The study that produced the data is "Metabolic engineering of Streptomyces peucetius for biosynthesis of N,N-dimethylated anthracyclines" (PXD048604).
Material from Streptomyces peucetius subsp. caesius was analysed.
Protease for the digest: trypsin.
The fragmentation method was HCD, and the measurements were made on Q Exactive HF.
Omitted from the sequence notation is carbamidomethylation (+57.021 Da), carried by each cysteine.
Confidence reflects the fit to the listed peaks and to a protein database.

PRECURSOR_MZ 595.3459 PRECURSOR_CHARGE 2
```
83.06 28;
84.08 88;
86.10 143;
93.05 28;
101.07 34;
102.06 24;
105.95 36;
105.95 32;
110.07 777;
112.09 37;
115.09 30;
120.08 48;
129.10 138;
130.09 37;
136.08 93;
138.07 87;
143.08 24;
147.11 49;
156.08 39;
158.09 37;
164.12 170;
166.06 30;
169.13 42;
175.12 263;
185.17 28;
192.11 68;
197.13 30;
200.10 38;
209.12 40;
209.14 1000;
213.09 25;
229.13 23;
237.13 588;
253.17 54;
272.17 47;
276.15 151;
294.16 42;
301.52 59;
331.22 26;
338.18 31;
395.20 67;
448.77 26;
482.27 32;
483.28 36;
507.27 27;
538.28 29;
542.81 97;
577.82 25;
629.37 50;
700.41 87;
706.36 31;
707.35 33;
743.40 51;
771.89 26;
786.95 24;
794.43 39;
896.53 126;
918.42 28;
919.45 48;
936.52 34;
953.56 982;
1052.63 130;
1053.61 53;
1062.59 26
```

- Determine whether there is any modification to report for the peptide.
  None to report.

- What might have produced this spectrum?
  HVGPVAAQALAR
Match confidence: high
Close rivals: none

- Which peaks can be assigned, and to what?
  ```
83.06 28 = none;
84.08 88 = none;
86.10 143 = immonium L/I;
93.05 28 = none;
101.07 34 = immonium Q;
102.06 24 = none;
105.95 36 = none;
105.95 32 = none;
110.07 777 = immonium H;
112.09 37 = immonium R-NH3;
115.09 30 = internal-AA-CO;
120.08 48 = none;
129.10 138 = none;
130.09 37 = none;
136.08 93 = none;
138.07 87 = none;
143.08 24 = internal-AA;
147.11 49 = none;
156.08 39 = none;
158.09 37 = y1-NH3;
164.12 170 = none;
166.06 30 = none;
169.13 42 = internal-PV-CO;
175.12 263 = y1;
185.17 28 = none;
192.11 68 = none;
197.13 30 = internal-PV;
200.10 38 = internal-AQ;
209.12 40 = none;
209.14 1000 = a2;
213.09 25 = none;
229.13 23 = y2-NH3;
237.13 588 = b2;
253.17 54 = none;
272.17 47 = none;
276.15 151 = b3-H2O;
294.16 42 = b3;
301.52 59 = none;
331.22 26 = none;
338.18 31 = none;
395.20 67 = none;
448.77 26 = y9^2+;
482.27 32 = none;
483.28 36 = none;
507.27 27 = none;
538.28 29 = none;
542.81 97 = none;
577.82 25 = none;
629.37 50 = y6;
700.41 87 = y7;
706.36 31 = none;
707.35 33 = none;
743.40 51 = b8-NH3;
771.89 26 = none;
786.95 24 = none;
794.43 39 = none;
896.53 126 = y9;
918.42 28 = none;
919.45 48 = none;
936.52 34 = y10-NH3;
953.56 982 = y10;
1052.63 130 = y11;
1053.61 53 = none;
1062.59 26 = none
```

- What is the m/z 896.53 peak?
  Ion: y9. m/z: 896.53. Corresponds to the last 9 residues (PVAAQALAR), charge 1+.